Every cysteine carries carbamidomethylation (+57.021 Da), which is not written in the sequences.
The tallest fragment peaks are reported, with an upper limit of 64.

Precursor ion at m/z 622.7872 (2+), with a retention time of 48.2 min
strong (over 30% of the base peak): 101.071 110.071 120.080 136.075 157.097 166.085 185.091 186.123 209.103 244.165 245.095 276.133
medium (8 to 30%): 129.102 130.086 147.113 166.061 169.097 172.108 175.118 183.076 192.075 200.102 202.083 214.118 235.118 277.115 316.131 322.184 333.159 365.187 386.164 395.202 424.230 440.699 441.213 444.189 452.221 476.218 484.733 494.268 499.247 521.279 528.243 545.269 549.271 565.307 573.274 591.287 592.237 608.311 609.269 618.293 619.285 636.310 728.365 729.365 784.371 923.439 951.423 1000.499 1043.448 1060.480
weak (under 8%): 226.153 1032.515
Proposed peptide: SPSNLHPM[Oxidation]AQF (confidence 99%)
Elemental formula: C54H81N15O17S
Monoisotopic mass: 1243.5656 Da
Error: -4.6 ppm
Matched intensity: 53%
Bonds covered: 7 of 10
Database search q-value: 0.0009
Precursor neutral mass: 1243.560 Da
Termini: one end was not made by the enzyme
Stretches of unproven order: S1-P2, S3-N4, P7-M8
Peak identities:
101.071 → imm. Q
110.071 → imm. H
120.080 → imm. F
157.097 → a2
166.085 → y1
185.091 → b2
276.133 → y2-H2O
277.115 → y2-NH3
316.131 → internal-PM[Oxidation]A
386.164 → b4
440.699 → b8^2
444.189 → internal-PM[Oxidation]AQ
452.221 → internal-SNLH
476.218 → b9^2
499.247 → b5
545.269 → y5-CH4SO
549.271 → internal-PSNLH
592.237 → y5-NH3
608.311 → a6
609.269 → y5
618.293 → b6-H2O
619.285 → b6-NH3
636.310 → b6
923.439 → a9
951.423 → b9
1043.448 → y9-NH3
1060.480 → y9

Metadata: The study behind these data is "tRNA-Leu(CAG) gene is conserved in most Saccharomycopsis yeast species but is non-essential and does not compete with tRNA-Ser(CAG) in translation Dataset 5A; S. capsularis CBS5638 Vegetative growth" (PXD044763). The sample under study is from Saccharomycopsis capsularis. Recorded for this sample: strain: CBS5638; material: cells; time: 3 days (vegetative growth); medium: YPD agar. Protease: trypsin. Fragmentation: HCD; instrument: Q Exactive.